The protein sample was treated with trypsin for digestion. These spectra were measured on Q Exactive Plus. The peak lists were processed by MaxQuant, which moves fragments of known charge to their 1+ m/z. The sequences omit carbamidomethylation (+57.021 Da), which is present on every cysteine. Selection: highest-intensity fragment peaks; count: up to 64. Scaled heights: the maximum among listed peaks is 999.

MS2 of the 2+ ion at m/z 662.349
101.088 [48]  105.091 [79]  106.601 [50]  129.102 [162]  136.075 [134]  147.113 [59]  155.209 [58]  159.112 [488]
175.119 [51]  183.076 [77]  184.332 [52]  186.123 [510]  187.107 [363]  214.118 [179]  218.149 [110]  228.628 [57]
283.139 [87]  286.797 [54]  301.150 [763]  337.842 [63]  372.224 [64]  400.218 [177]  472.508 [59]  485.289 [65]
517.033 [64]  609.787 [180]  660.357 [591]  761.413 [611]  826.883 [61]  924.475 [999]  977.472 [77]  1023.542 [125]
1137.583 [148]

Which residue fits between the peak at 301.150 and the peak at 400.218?
The observed gap, 99.068, agrees with the residue mass of valine (V), 99.068.

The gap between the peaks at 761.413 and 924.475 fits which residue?
Observed difference: 163.062. Matching residue: tyrosine (Y). Residue mass: 163.063.

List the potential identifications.
  SVNVYTGTNAVAK | almost certain

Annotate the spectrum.
ion	m/z
y1-H2O	129.102
Imm-Y	136.075
y1	147.113
a2	159.112
internal VN-CO	186.123
b2	187.107
internal VN	214.118
y2	218.149
b3-H2O	283.139
b3	301.150
a4	372.224
b4	400.218
y8	761.413
y9	924.475
y10	1023.542
y11	1137.583